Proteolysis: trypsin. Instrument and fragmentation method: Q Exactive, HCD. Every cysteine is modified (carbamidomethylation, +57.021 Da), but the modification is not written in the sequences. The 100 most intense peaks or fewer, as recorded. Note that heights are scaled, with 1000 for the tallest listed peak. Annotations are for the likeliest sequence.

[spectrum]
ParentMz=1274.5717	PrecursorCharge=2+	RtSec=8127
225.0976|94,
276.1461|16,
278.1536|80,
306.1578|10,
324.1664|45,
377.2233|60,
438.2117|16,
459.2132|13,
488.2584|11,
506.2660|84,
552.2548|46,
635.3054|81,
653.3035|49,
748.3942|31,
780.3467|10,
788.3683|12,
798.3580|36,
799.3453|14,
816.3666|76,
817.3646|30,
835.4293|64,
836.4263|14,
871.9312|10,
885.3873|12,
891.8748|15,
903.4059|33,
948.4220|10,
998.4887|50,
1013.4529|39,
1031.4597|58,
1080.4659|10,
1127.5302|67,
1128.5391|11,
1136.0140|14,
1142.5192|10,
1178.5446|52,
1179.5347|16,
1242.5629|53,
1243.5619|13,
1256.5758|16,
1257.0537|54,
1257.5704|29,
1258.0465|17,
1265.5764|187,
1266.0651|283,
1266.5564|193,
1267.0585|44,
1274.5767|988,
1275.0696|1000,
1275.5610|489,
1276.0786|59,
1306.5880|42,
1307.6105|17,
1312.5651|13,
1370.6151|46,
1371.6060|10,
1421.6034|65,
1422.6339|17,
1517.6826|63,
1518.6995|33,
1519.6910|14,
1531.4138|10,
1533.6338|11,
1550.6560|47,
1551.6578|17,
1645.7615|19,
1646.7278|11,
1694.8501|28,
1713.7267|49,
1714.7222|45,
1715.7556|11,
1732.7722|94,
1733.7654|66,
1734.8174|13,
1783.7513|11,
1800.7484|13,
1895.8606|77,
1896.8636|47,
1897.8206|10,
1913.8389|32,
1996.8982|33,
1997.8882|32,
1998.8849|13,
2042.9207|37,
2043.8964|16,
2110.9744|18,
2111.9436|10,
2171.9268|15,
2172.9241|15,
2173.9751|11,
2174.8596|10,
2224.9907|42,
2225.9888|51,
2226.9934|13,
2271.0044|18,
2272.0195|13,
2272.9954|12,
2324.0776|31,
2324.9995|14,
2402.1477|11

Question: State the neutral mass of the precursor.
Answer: The expression (m/z − 1.00728) × 2 evaluates to 2547.129 Da.

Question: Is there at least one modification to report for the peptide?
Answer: No modification to report.

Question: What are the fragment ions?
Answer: 225.10 -> b2, 278.15 -> y2, 306.16 -> b3-H2O, 324.17 -> b3, 377.22 -> y3, 438.21 -> b4, 459.21 -> int. SLEE, 488.26 -> y4-H2O, 506.27 -> y4, 552.25 -> b5, 635.31 -> y5, 653.30 -> b6, 748.39 -> y6, 788.37 -> a7, 798.36 -> b7-H2O, 799.35 -> b7-NH3, 816.37 -> b7, 817.36 -> b7 isotope, 835.43 -> y7, 836.43 -> y7 isotope, 885.39 -> b8-H2O, 891.87 -> b15-H2O^2, 903.41 -> b8, 948.42 -> y15^2, 998.49 -> y8, 1013.45 -> b9-H2O, 1031.46 -> b9, 1127.53 -> y9, 1128.54 -> y9 isotope, 1136.01 -> b19^2, 1178.54 -> b10, 1242.56 -> y10, 1243.56 -> y10 isotope, 1265.58 -> prec-H2O^2, 1274.58 -> prec^2, 1275.07 -> prec^2 isotope, 1275.56 -> prec^2 2nd isotope, 1306.59 -> b11, 1370.62 -> y11, 1421.60 -> b12, 1517.68 -> y12, 1533.63 -> b13-NH3, 1550.66 -> b13, 1551.66 -> b13 isotope, 1645.76 -> y13, 1713.73 -> b14, 1714.72 -> b14 isotope, 1715.76 -> y14-NH3, 1732.77 -> y14, 1733.77 -> y14 isotope, 1783.75 -> b15-NH3, 1800.75 -> b15, 1895.86 -> y15, 1896.86 -> y15 isotope, 1913.84 -> b16, 1996.90 -> y16, 1997.89 -> y16 isotope, 1998.88 -> y16 2nd isotope, 2042.92 -> b17, 2110.97 -> y17, 2171.93 -> b18, 2172.92 -> b18 isotope, 2224.99 -> y18, 2225.99 -> y18 isotope, 2226.99 -> y18 2nd isotope, 2271.00 -> b19, 2272.02 -> b19 isotope, 2324.08 -> y19

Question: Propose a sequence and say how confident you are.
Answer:
1. HSVNNTYSQFQDEYSLEEVMK	95%

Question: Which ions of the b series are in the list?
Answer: b2, b3, b4, b5, b6, b7, b8, b9, b10, b11, b12, b13, b14, b15, b16, b17, b18 and b19.

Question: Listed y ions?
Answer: y2, y3, y4, y5, y6, y7, y8, y9, y10, y11, y12, y13, y14, y15, y16, y17, y18 and y19.

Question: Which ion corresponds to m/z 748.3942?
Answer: The signal at m/z 748.3942 is annotated y6: the last 6 residues (LEEVMK), charge 1+.

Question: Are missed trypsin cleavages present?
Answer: The peptide contains none.